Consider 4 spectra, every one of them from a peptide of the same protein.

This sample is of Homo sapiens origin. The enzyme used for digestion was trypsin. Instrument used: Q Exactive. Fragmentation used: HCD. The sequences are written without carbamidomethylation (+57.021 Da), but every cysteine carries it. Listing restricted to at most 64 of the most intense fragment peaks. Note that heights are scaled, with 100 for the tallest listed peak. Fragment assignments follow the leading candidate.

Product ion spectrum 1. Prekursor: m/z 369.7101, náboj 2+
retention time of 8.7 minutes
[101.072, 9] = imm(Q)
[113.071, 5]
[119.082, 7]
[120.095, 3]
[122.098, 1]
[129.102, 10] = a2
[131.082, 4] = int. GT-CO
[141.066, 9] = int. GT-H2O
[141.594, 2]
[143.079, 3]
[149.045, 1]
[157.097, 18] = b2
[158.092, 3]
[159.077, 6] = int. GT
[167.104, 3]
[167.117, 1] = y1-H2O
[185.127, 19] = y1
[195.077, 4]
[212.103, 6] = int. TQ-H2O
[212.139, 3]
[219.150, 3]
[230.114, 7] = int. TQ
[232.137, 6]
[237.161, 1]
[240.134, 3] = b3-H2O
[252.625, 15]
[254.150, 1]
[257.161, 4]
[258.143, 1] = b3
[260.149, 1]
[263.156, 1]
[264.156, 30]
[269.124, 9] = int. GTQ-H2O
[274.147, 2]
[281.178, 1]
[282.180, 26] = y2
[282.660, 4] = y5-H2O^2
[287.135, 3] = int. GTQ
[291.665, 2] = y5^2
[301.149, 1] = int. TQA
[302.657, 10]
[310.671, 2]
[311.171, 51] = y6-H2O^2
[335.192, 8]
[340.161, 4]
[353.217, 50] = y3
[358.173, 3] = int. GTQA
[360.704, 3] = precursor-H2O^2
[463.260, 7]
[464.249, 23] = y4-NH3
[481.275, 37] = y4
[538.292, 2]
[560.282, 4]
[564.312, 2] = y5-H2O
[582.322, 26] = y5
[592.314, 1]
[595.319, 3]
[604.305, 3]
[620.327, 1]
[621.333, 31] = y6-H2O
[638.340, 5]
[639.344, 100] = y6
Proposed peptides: {"VGTQAPR[+10.0083]": 0.99}

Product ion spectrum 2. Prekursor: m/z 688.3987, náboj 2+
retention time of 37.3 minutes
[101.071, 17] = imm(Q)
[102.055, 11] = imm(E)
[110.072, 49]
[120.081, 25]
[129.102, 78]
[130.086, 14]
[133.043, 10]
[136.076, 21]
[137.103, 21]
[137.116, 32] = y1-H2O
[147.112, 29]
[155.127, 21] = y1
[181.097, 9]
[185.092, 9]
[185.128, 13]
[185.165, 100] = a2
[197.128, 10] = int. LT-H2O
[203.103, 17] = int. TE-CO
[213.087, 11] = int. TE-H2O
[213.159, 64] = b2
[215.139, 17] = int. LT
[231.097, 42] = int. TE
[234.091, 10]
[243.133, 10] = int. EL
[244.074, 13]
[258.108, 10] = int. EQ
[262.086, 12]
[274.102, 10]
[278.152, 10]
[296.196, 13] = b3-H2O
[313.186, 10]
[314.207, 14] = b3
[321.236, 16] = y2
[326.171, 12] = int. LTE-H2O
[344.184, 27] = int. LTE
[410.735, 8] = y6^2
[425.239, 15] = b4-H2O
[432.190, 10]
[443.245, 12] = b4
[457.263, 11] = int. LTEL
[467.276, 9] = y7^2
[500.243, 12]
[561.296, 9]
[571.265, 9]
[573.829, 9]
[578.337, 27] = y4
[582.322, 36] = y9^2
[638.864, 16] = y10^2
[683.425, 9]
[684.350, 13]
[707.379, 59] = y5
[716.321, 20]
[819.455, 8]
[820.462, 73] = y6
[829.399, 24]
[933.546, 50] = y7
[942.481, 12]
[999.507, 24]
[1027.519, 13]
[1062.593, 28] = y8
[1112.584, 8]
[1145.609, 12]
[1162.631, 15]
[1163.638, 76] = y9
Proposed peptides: {"VLTELLEQER[+10.0083]K[+8.0142]": 0.99}

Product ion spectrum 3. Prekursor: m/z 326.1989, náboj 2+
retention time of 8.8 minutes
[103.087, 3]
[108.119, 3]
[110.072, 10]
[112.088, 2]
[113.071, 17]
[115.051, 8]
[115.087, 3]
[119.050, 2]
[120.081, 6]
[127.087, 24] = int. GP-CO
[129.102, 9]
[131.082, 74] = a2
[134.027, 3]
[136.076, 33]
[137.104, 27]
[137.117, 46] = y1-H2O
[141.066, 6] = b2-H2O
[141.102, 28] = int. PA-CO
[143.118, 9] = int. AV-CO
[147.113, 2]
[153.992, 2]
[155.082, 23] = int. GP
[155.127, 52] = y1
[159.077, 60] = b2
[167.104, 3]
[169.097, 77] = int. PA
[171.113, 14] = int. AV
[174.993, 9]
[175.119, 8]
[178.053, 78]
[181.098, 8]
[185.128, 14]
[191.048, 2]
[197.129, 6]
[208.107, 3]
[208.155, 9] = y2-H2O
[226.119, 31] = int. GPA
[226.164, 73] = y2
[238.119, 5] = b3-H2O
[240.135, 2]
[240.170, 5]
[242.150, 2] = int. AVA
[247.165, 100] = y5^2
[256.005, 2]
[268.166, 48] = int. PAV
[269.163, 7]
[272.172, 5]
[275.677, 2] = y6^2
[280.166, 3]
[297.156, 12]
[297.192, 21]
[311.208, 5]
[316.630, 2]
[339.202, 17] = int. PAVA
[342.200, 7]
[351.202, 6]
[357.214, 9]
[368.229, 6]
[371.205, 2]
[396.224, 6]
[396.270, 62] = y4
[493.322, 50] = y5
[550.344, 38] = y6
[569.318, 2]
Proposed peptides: {"TGPAVAK[+8.0142]": 0.98}

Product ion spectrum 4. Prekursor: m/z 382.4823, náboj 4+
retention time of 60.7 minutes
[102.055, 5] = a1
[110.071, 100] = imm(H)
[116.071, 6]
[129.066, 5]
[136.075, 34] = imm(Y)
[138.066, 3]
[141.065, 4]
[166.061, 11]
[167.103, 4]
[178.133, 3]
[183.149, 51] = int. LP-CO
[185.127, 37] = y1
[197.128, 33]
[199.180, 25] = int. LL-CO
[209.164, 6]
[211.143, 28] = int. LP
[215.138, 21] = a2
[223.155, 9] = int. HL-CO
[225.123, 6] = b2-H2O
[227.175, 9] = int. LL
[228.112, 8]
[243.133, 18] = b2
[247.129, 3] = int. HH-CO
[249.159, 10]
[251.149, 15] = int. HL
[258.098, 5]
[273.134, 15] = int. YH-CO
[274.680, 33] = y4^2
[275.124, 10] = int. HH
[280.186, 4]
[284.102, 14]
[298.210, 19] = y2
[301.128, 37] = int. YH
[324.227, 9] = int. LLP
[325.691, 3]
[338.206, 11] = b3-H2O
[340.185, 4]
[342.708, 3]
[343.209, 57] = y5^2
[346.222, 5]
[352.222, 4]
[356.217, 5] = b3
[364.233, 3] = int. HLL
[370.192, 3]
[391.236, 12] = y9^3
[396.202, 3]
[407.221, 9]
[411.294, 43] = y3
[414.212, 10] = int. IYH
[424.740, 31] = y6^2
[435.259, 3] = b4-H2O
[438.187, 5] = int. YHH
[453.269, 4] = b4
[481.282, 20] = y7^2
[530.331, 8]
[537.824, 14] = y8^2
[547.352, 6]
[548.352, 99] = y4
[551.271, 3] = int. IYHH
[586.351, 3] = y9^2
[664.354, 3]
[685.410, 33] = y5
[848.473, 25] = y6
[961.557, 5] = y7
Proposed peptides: {"ELLPLIYHHLLR[+10.0083]": 0.99}

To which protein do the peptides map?
Treacle protein (TCOF1, Q13428).

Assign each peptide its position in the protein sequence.
ELLPLIYHHLLR (9-20), TGPAVAK (394-400), VGTQAPR (661-667), VLTELLEQERK (1318-1328).

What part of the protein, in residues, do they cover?
2% of the protein: 37 of 1488 residues.